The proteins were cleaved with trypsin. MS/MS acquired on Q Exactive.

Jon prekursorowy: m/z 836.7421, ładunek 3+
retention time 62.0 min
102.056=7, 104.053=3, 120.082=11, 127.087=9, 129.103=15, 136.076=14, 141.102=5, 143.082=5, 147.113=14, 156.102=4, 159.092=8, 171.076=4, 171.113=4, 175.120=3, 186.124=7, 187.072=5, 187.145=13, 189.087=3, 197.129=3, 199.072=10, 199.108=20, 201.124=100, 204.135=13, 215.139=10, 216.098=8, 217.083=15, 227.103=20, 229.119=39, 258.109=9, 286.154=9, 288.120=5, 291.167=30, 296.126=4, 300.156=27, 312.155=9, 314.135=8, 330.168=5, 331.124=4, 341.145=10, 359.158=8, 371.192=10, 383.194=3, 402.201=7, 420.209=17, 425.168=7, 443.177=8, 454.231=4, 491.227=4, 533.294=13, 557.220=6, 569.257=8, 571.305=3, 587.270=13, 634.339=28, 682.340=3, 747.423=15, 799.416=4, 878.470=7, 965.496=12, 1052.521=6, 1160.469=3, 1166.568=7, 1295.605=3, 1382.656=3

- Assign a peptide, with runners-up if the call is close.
  DIAADTIVTPESENSSMITLESGK
How sure: high

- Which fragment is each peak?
  102.056 -> immonium E, 104.053 -> immonium M, 129.103 -> y1-18, 143.082 -> internal-AA, 147.113 -> y1, 171.113 -> internal-TP-28, 186.124 -> y2-18, 187.072 -> internal-AD, 187.145 -> internal-TI-28, 189.087 -> internal-DT-28, 197.129 -> internal-TI-18, 199.072 -> internal-DT-18, 199.108 -> internal-TP, 201.124 -> a2, 204.135 -> y2, 215.139 -> internal-TI, 217.083 -> internal-DT, 227.103 -> internal-PE, 229.119 -> b2, 258.109 -> internal-AAD, 288.120 -> internal-ADT, 291.167 -> y3, 296.126 -> internal-PES-18, 300.156 -> b3, 312.155 -> internal-DTI-18, 314.135 -> internal-PES, 330.168 -> internal-DTI, 331.124 -> internal-SEN, 359.158 -> internal-AADT, 371.192 -> b4, 402.201 -> y4-18, 420.209 -> y4, 443.177 -> internal-PESE, 533.294 -> y5, 557.220 -> internal-PESEN, 569.257 -> b6-18, 587.270 -> b6, 634.339 -> y6, 682.340 -> b7-18, 747.423 -> y7, 799.416 -> b8, 878.470 -> y8, 965.496 -> y9, 1052.521 -> y10, 1166.568 -> y11, 1295.605 -> y12, 1382.656 -> y13

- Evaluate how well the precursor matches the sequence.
  Calculation gives m/z 836.7389, hence an error of +3.8 ppm.

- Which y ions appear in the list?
  y1, y2, y3, y4, y5, y6, y7, y8, y9, y10, y11, y12 and y13.